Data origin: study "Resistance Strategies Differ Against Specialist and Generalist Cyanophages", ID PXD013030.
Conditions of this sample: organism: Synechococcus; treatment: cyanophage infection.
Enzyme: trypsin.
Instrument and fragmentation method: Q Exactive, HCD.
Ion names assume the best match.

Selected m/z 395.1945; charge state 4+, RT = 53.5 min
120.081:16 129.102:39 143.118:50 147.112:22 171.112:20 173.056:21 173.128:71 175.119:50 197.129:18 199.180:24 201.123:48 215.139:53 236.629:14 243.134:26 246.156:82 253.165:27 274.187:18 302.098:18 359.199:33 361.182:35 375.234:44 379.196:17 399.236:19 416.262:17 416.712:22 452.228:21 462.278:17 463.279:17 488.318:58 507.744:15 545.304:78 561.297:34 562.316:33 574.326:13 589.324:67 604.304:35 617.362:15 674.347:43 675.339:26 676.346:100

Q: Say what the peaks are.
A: 175.119 y_1 | 246.156 y_2 | 361.182 y_3 | 604.304 y_5 | 359.199 y_6++ | 416.712 y_7++ | 452.228 y_8++ | 399.236 b_3 | 236.629 y_4-NH3++ | 507.744 y_9-H2O++ | 253.165 b_2-NH3 | 379.196 precursor-CH4SO++++

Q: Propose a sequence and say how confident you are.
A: LREM[Oxidation]EADLDKDAR
ID confidence: 0.99

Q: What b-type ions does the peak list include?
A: b3.

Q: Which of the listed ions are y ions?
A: y1, y2, y3, y5, y6, y7 and y8.

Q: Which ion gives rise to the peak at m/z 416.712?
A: m/z 416.712 is assigned as y_7++, that is, the last 7 residues (DLDKDAR), charge 2+.